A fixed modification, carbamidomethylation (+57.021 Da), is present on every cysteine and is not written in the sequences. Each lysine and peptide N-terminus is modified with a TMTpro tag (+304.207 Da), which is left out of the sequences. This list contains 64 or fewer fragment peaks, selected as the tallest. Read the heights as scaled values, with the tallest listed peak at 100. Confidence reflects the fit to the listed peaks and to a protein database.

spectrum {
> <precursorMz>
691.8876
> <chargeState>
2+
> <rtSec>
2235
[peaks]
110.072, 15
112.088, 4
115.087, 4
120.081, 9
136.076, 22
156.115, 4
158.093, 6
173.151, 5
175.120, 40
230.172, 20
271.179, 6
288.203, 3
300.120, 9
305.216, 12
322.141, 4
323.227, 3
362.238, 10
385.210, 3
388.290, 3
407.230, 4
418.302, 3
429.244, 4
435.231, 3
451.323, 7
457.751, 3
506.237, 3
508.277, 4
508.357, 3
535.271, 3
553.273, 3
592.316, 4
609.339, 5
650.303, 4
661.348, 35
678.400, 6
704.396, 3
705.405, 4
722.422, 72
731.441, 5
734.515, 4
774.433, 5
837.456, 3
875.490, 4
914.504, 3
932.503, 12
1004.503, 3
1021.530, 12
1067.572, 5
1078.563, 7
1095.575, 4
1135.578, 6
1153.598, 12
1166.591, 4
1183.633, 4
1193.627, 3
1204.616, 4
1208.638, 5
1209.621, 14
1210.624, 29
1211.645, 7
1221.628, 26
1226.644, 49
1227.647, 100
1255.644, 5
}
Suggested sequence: GPSDITGYIR
Estimated probability: 0.99
Molecular formula: C55[13C]7H100N14[15N]2O19; Precursor error: +5.8 ppm; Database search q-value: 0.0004; From protein: Inactive phospholipase C-like protein 2 (Plcl2, Q8K394); Residues: 453-462; Order not shown by the fragments: P2-S3
Annotation: {"112.09": "immonium R-NH3", "136.08": "immonium Y", "158.09": "y1-NH3", "175.12": "y1", "271.18": "y2-NH3", "288.20": "y2", "300.12": "int. PSD", "305.22": "cleaved tag", "322.14": "int. TGY", "362.24": "b1", "592.32": "y5-NH3", "609.34": "y5", "661.35": "b4", "704.40": "y6-H2O", "705.41": "y6-NH3", "722.42": "y6", "774.43": "b5", "837.46": "y7", "875.49": "b6", "914.50": "b7-H2O", "932.50": "b7", "1004.50": "y9-NH3", "1021.53": "y9", "1067.57": "a8", "1095.58": "b8", "1208.64": "b9"}

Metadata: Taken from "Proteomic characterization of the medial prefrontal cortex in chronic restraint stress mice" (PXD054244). Taxonomy: Mus musculus. Recorded for this sample: material: medial prefrontal cortex. Peptides were produced with trypsin as the protease. The instrument was Orbitrap Fusion Lumos.